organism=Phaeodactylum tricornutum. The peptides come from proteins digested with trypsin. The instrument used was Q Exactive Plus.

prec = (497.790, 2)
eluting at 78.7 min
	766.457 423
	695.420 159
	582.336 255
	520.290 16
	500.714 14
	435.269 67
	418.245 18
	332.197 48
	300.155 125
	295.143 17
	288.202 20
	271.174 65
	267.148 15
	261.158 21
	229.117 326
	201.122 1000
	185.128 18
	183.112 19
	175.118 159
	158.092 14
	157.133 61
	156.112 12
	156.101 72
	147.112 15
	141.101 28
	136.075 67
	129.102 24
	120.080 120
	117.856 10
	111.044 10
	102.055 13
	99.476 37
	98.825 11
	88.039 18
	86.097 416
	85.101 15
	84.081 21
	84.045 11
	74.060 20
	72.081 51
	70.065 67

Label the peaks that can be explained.
175.12 = y1 +R, 288.20 = y2 +L, 435.27 = y3 +F, 582.34 = y4 +F, 695.42 = y5 +L, 766.46 = y6 +A, 229.12 = b2 +DI, 300.16 = b3 +A, 158.09 = y1-NH3, 271.17 = y2-NH3, 418.25 = y3-NH3, 88.04 = a1, 201.12 = a2, 157.13 = int. IA-CO, 185.13 = int. IA, 261.16 = int. LF, 267.15 = int. FF-CO, 295.14 = int. FF, 332.20 = int. ALF, 86.10 = imm L/I, 120.08 = imm F

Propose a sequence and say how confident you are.
DIALFFLR (99%)

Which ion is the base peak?
m/z 201.122 is labelled a2, which refers to the first 2 residues (DI), charge 1+, minus CO.

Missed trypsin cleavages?
None present.

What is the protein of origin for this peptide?
SEC7 domain-containing protein (PTTT1_LOCUS9206, A0A8J9T0E8), residues 236 to 243.

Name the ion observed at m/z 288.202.
m/z 288.202: y2, the last 2 residues (LR), charge 1+.